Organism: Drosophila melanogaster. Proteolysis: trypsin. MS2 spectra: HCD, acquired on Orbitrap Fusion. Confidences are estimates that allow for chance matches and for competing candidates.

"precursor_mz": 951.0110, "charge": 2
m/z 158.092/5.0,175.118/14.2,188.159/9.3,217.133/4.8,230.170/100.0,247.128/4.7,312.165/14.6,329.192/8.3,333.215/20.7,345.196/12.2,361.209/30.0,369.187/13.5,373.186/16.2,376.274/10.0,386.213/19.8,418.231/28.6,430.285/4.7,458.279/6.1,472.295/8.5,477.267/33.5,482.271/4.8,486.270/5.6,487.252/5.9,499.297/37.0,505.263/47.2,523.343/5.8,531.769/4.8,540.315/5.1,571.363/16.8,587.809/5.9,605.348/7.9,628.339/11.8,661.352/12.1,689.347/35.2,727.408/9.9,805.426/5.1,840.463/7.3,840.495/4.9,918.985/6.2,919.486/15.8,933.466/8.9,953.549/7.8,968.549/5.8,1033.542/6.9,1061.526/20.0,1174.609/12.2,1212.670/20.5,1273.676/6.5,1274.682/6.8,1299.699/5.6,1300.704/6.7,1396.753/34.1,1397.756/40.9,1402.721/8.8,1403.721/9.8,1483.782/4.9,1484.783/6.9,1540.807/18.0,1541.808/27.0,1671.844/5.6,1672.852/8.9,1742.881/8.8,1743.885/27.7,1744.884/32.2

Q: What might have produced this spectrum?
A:
1. [TMT6plex]-MGSPSPFQLVELGPGR: confident, 99%

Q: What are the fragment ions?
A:
| m/z | ion |
|---|---|
| 175.118 | y(1) +R |
| 329.192 | y(3) +PG |
| 386.213 | y(4) +G |
| 499.297 | y(5) +L |
| 628.339 | y(6) +E |
| 727.408 | y(7) +V |
| 840.495 | y(8) +L |
| 968.549 | y(9) +Q |
| 1212.670 | y(11) +PF |
| 1299.699 | y(12) +S |
| 1396.753 | y(13) +P |
| 1483.782 | y(14) +S |
| 1540.807 | y(15) +G |
| 361.209 | b(1) +[TMT6plex]-M |
| 418.231 | b(2) +G |
| 505.263 | b(3) +S |
| 689.347 | b(5) +PS |
| 933.466 | b(7) +PF |
| 1061.526 | b(8) +Q |
| 1174.609 | b(9) +L |
| 1273.676 | b(10) +V |
| 1402.721 | b(11) +E |
| 158.092 | y(1)-NH3 |
| 312.165 | y(3)-NH3 |
| 369.187 | y(4)-NH3 |
| 482.271 | y(5)-NH3 |
| 487.252 | b(3)-H2O |
| 333.215 | a(1) |
| 477.267 | a(3) |
| 661.352 | a(5) |
| 373.186 | int(PFQ) |
| 486.270 | int(PFQL) |
| 230.170 | cleaved tag |
| 1274.682 | b(10) isotope |
| 1300.704 | y(12) isotope |
| 1397.756 | y(13) isotope |
| 1403.721 | b(11) isotope |
| 1484.783 | y(14) isotope |
| 1541.808 | y(15) isotope |

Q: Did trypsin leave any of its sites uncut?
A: Zero.

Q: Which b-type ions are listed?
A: b1, b2, b3, b5, b7, b8, b9, b10 and b11.

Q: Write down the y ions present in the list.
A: y1, y3, y4, y5, y6, y7, y8, y9, y11, y12, y13, y14 and y15.